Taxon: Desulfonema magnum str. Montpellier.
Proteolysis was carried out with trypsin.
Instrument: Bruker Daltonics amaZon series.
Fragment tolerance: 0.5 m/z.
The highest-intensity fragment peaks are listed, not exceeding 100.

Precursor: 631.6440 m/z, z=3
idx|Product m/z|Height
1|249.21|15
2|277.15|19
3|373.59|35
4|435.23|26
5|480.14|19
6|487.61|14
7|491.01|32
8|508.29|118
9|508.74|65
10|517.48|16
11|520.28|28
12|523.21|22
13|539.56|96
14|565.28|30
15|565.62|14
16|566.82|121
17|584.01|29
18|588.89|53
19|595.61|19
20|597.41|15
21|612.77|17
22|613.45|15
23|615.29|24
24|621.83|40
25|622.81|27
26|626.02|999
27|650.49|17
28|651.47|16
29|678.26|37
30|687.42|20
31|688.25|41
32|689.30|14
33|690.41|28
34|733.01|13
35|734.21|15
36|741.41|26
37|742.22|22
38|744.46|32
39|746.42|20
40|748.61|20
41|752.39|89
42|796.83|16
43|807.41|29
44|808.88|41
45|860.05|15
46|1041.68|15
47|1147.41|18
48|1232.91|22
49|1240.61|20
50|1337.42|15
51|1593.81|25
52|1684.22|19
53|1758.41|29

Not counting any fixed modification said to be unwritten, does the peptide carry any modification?
No.

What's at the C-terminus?
Arginine, symbol R.

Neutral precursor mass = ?
Subtract 1.00728 from the m/z and multiply the result by 3: 1891.910 Da.

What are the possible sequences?
EFIKDEDRNPEFPTR - 99%

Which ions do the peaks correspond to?
b2 (277.15); b8-H2O++ (508.29); y4 (520.28); y13+++ (539.56); b9-H2O++ (565.28); y14+++ (588.89); b5-H2O (615.29); y10-H2O++ (621.83); prec-H2O+++ (626.02); b11-H2O++ (678.26); y11++ (688.25); y13++ (808.88)